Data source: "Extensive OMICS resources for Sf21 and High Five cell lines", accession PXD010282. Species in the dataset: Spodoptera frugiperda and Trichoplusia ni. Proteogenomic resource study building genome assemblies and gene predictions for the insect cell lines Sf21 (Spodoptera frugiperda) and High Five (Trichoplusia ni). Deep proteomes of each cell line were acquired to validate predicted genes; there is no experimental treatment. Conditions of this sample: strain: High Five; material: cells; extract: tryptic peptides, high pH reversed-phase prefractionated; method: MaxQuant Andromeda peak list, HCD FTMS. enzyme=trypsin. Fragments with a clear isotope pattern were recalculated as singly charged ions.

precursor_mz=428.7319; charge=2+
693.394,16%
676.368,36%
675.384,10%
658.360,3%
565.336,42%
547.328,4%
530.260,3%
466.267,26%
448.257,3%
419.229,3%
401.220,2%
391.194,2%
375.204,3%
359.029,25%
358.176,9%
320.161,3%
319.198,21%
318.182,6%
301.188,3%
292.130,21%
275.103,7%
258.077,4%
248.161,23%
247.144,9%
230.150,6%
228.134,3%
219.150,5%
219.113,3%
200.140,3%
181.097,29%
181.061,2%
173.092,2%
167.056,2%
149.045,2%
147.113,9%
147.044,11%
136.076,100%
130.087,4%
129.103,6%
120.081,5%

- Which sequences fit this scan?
  YQVFATK
Match probability: 0.99
Other possibilities: none found

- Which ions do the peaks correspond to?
  136.076,Imm-Y
565.336,y5
676.368,y6-NH3
466.267,y4
248.161,y2
292.130,b2
319.198,y3
693.394,y6
675.384,y6-H2O
147.113,y1
247.144,internal VF
275.103,b2-NH3
129.103,y1-H2O
230.150,y2-H2O
318.182,internal VFA
219.150,internal VF-CO
120.081,Imm-F
130.087,y1-NH3
547.328,y5-H2O
301.188,y3-H2O
320.161,internal FAT
448.257,y4-H2O
419.229,internal VFAT
375.204,internal QVF
228.134,internal QV
219.113,internal FA
200.140,internal QV-CO
173.092,internal AT
391.194,b3

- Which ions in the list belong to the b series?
  b2 and b3.

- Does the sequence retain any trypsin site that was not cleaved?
  None were missed.

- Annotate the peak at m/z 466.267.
  You are looking at y4 at m/z 466.267, which corresponds to the last 4 residues (FATK), charge 1+.